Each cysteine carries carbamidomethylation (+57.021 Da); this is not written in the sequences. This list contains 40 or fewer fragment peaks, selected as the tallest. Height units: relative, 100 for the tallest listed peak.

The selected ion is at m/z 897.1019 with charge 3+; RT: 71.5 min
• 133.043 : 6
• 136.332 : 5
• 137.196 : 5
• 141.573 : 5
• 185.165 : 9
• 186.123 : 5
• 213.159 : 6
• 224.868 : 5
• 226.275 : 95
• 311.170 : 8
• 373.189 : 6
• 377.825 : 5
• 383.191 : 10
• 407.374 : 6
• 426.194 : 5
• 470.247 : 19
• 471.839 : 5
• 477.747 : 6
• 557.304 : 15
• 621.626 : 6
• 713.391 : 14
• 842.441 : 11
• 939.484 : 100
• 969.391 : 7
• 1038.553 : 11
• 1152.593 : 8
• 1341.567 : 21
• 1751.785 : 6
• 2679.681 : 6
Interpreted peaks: 557.304: y5; 713.391: y7 +GV; 842.441: y8 +E; 939.484: y9 +P; 470.247: y9++; 1038.553: y10 +V; 1152.593: y11 +N; 213.159: b2 +VL; 373.189: b3 +C; 1341.567: b13; 185.165: a2; 311.170: PVN internal; 383.191: VPEG internal; 426.194: DPVN internal; 133.043: imm. C(cam)
Potential peptides: {"VLCASDDAHGTVDPVNVPEGVPVGER": 0.90}
Modifications: only the fixed ones | Theoretical neutral mass: 2688.2813 Da | Share of listed intensity explained: 60% | Bond coverage: 9 of 25 | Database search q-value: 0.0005 | Measured neutral mass: 2688.284 Da | Peptide ends: one end was not made by the enzyme | Residues whose order the peaks leave open: V1-L2, A4-D13, P14-V15, G20-V21, P22-R26

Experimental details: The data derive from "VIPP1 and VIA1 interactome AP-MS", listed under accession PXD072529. The study covers Synechocystis sp. PCC 6803 and Chlamydomonas reinhardtii. The sample: extract: co-immunoprecipitation eluate, in-gel trypsin digest. Protease used: trypsin. Fragmentation technique: HCD.